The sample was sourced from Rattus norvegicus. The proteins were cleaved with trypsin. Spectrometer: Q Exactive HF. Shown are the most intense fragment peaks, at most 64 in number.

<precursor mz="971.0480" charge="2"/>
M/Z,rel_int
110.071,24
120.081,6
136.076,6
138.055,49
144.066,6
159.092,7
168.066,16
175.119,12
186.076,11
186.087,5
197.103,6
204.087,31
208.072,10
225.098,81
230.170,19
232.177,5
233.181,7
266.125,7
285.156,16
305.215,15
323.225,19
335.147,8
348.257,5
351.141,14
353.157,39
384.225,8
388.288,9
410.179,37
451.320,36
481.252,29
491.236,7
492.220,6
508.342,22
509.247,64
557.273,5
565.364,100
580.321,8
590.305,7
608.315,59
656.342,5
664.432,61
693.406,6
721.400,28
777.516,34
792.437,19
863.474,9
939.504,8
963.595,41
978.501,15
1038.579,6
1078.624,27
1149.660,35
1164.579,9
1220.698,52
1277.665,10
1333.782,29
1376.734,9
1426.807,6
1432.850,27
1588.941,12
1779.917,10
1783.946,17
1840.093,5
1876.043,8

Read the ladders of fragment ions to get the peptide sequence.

Taking the precursor at m/z 971.0480 with its charge of 2+, we get a neutral mass of 1940.081 Da.

The y ions, taken from the C-terminus, build up from water plus a proton (19.018):
y1 451.320: +432.302 = K(+304.21)
y2 508.342: +57.022 = G
y3 565.364: +57.022 = G
y4 664.432: +99.068 = V
y5 777.516: +113.084 = L/I
y6 963.595: +186.079 = W
y7 1078.624: +115.029 = D
y8 1149.660: +71.036 = A
y9 1220.698: +71.038 = A
y10 1333.782: +113.084 = L/I
y11 1432.850: +99.068 = V
y(n) 1588.941: +156.091 = maybe R, or G + V; order not shown
Subtract the last y ion from the whole peptide (MH+): 352.15 = an unresolved gap

b series read N-terminus first; origin at a proton (1.007):
b2 225.098: +224.091 = maybe H + S; order not shown
b3 353.157: +128.059 = Q
b4 410.179: +57.022 = G
b5 509.247: +99.068 = V
b6 608.315: +99.068 = V
b7 721.400: +113.085 = L/I
b8 792.437: +71.037 = A
b9 863.474: +71.037 = A
b10 978.501: +115.027 = D
b11 1164.579: +186.078 = W
b12 1277.665: +113.086 = L/I
b13 1376.734: +99.069 = V
Remainder from the last b ion to MH+ minus water: 546.34 = maybe K(+304.21) + N; order not shown

These singly charged ions give only part of the sequence: <224.091>QGVVLAADWLVGGK[TMTpro]. Leu and Ile weigh the same, so both are written L.

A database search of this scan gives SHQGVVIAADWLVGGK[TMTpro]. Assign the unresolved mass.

224.091 Da is SH, whose residues add up to 224.091.
The peptide's calculated mass is 1940.080 Da.

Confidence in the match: 99%
Matched peaks: {"imm. H": 110.071, "imm. W": 159.092, "int. QG": 186.087, "a2": 197.103, "b2": 225.098, "int. HQ": 266.125, "int. QGV": 285.156, "cleaved tag": 305.215, "b3-H2O": 335.147, "b3": 353.157, "int. QGVV": 384.225, "b4": 410.179, "y1": 451.320, "a5": 481.252, "b5-H2O": 491.236, "b5-NH3": 492.220, "y2": 508.342, "b5": 509.247, "y3": 565.364, "a6": 580.321, "b6-H2O": 590.305, "b6": 608.315, "y4": 664.432, "a7": 693.406, "b7": 721.400, "y5": 777.516, "b8": 792.437, "b9": 863.474, "y6": 963.595, "b10": 978.501, "y7": 1078.624, "y8": 1149.660, "b11": 1164.579, "y9": 1220.698, "b12": 1277.665, "y10": 1333.782, "b13": 1376.734, "y11": 1432.850, "y13": 1588.941}